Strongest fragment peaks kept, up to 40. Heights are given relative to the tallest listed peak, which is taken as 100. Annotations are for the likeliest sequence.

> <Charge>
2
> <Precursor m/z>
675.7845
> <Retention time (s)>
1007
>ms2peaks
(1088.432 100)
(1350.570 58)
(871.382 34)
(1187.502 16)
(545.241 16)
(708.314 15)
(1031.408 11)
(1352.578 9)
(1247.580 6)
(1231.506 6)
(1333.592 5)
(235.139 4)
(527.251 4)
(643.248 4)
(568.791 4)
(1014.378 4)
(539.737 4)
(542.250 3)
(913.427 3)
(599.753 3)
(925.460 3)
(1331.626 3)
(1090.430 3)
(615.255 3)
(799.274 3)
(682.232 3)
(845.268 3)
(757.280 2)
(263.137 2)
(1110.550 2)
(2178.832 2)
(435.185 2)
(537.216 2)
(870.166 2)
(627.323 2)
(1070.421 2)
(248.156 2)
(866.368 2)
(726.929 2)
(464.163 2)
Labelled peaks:
* 708.314 = y6
* 871.382 = y7 +Y
* 1031.408 = y8 +C(cam)
* 1088.432 = y9 +G
* 1187.502 = y10 +V
* 263.137 = b2 +YV
* 643.248 = b5 +GC(cam)Y
* 527.251 = y5-H2O
* 1014.378 = y8-NH3
* 1070.421 = y9-H2O
* 235.139 = a2
* 615.255 = a5
Proposed peptide: YVGC(cam)YYDDAPK [almost certain, 99%]
Modified residues: carbamidomethylation on C4
Calculated mass: 1349.5598 Da
Cleavages seen: 5 of 10
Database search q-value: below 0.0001
From protein: WSC domain-containing protein (PDIGIT_LOCUS10898, A0A9W4UP33)
Observed mass: 1349.554 Da
Stretches of unproven order: Y6-K11

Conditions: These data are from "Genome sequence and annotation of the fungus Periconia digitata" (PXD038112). The origin of the sample is Periconia digitata. The sample: strain: Y3 (CNCM I-4278); material: mycelium. Digestion: trypsin. MS instrument: timsTOF Pro.